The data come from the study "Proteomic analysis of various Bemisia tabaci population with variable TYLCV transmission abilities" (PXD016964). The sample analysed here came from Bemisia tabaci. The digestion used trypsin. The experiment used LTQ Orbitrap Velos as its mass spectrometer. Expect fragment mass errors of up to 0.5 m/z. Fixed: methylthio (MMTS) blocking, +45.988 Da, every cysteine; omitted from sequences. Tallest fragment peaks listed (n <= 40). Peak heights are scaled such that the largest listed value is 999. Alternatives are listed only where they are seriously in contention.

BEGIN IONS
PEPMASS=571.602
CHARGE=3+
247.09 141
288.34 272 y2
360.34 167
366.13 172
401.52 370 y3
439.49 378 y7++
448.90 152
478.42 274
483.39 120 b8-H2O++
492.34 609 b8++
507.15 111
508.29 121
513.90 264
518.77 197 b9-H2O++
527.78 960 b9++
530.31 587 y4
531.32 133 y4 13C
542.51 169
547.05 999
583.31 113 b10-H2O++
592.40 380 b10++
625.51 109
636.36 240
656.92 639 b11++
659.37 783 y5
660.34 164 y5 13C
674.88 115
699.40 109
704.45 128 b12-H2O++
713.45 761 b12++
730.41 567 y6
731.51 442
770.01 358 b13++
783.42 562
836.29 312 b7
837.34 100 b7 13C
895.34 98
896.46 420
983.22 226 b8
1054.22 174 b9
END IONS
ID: DSDHFSFFAEELIR
Probability: 0.99
Chemical formula: C78H109N19O25
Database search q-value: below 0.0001
Observed mass: 1711.784 Da
Residues the ladder does not order: D1-F7